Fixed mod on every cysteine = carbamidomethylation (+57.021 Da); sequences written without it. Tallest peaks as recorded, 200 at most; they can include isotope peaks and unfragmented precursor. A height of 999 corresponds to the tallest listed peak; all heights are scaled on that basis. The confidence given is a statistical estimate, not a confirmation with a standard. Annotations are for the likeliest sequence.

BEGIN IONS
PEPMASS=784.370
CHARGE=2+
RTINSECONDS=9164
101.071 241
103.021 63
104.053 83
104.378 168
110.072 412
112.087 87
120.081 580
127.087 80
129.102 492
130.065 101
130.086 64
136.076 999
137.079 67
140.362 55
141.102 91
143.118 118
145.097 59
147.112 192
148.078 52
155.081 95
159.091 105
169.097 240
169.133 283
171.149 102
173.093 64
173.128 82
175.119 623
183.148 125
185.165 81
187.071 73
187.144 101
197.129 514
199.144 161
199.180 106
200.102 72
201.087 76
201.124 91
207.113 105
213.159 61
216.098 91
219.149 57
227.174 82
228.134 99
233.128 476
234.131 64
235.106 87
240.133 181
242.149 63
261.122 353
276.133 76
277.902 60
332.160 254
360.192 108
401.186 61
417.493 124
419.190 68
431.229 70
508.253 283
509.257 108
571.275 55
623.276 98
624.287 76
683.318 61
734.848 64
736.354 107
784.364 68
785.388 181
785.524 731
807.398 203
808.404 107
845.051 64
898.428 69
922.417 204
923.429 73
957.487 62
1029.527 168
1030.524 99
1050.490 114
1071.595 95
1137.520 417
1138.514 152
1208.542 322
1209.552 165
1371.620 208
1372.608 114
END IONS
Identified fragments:
mz,ion
175.119,y(1) +R
508.253,y(4) +FAD
623.276,y(5) +D
736.354,y(6) +I
807.398,y(7) +A
922.417,y(8) +D
1050.490,y(9) +Q
1137.520,y(10) +S
1208.542,y(11) +A
1371.620,y(12) +Y
734.848,y(13)++ +P
197.129,b(2) +VP
360.192,b(3) +Y
431.229,b(4) +A
169.133,a(2)
187.071,int(DA)
207.113,int(YA-CO)
216.098,int(SQ)
233.128,int(PY-CO)
235.106,int(YA)
261.122,int(PY)
332.160,int(PYA)
419.190,int(PYAS)
101.071,immonium Q
112.087,immonium R-NH3
120.081,immonium F
136.076,immonium Y
137.079,immonium Y isotope
234.131,int(PY-CO) isotope
509.257,y(4) isotope
808.404,y(7) isotope
923.429,y(8) isotope
1138.514,y(10) isotope
1209.552,y(11) isotope
Plausible peptides:
1. VPYASQDAIDFADR (prob. 99%)
Bonds covered: 11 of 13; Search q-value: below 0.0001; From protein: Ribonucleoside-diphosphate reductase (L490_4198, A0ABR4RHX3); Organism: Bordetella bronchiseptica; Observed mass: 1566.725 Da; Stretches of unproven order: F11-D13

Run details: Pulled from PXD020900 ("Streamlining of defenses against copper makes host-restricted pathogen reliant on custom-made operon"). Material from Bordetella bronchiseptica was analysed. Sample conditions: material: cells; medium: Stainer-Scholte medium. Proteins were subjected to digestion with trypsin. Spectra from Q Exactive.